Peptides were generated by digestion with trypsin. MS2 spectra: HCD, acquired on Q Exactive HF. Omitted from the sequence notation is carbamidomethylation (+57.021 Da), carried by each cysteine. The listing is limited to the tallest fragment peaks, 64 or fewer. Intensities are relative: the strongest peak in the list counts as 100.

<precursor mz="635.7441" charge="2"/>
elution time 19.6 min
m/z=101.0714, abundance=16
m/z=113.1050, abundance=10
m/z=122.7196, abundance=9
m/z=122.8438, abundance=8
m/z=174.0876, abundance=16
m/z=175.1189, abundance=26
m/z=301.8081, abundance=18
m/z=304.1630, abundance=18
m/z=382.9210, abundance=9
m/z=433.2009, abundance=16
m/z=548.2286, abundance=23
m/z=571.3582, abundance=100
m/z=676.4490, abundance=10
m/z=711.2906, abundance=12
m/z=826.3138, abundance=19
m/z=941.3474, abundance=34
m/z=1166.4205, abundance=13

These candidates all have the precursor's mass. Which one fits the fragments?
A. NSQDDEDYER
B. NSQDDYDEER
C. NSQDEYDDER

NSQDDYDEER, listed as B.

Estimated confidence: 99%
Fragment matches:
m/z 175.1189: y1
m/z 304.1630: y2
m/z 433.2009: y3
m/z 548.2286: y4
m/z 711.2906: y5
m/z 826.3138: y6
m/z 941.3474: y7
m/z 174.0876: a2
m/z 101.0714: Q immonium